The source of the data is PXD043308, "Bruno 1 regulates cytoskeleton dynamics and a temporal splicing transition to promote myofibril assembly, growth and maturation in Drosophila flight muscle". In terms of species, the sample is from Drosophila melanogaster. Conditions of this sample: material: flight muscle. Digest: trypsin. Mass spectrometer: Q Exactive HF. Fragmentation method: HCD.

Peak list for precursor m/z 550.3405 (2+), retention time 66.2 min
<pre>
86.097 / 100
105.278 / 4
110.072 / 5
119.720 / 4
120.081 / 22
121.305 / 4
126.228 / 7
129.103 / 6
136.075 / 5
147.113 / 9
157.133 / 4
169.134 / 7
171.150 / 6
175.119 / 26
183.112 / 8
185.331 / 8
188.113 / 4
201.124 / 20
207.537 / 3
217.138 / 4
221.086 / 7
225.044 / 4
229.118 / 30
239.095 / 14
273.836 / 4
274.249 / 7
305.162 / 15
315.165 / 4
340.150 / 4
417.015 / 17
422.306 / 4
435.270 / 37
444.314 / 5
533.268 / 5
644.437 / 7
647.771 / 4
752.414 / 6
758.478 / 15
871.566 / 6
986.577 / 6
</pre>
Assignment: LDLNSIAILK
Certainty: confident
Alternatives: none
Modifications: none; Chemical formula: C50H90N12O15; Calculated monoisotopic mass: 1098.6649 Da; Error: +1.4 ppm; Matched intensity: 46%; Residues whose order the peaks leave open: S5-I6, A7-L9
Peak identities: {"86.097": "imm. L/I", "129.103": "y1-H2O", "147.113": "y1", "201.124": "a2", "229.118": "b2", "315.165": "internal-LNS", "444.314": "y4", "644.437": "y6", "758.478": "y7", "871.566": "y8", "986.577": "y9"}